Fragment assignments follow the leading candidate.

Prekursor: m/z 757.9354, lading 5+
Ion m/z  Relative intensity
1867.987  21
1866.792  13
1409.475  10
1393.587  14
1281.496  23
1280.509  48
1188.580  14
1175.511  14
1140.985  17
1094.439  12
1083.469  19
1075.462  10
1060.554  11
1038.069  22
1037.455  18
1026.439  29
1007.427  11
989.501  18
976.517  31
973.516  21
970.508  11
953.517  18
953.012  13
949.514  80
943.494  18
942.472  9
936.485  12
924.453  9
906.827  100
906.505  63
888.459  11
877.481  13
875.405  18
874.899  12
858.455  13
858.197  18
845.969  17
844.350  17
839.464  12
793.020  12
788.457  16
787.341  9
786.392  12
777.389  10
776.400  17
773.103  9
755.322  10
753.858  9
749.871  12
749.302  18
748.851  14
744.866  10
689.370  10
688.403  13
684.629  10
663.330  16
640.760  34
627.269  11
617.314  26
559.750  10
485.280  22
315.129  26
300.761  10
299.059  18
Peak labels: y5+ at 617.31 | b11++ at 640.76 | y12++ at 663.33 | y18+++ at 684.63 | y13++ at 744.87 | b13++ at 753.86 | b7+ at 844.35 | y8+ at 888.46 | y9+ at 989.50 | b8+ at 1007.43 | y18++ at 1026.44 | y10+ at 1060.55 | y19++ at 1083.47 | b9+ at 1094.44 | b11+ at 1280.51 | b12+ at 1393.59
Assignment: NENTRNDYSGEILNNCCVM(+15.99)E(-18.01)YHQATGTLSAHFR
Confidence: speculative, 35%
Lower-ranked matches: -

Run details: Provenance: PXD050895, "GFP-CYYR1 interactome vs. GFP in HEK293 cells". The sample was sourced from Homo sapiens. The study asks which proteins interact with the previously uncharacterised protein CYYR1. HEK293 cells were transfected with GFP-CYYR1 or GFP alone, and lysates were purified on GFP-Trap resin and compared by label-free quantitative proteomics, with five biological replicates per condition. Conditions of this sample: strain: HEK293; material: cell lysate; extract: GFP-Trap affinity pull-down. Proteolysis was carried out with trypsin. MS instrument: Q Exactive HF-X | fragmentation: HCD.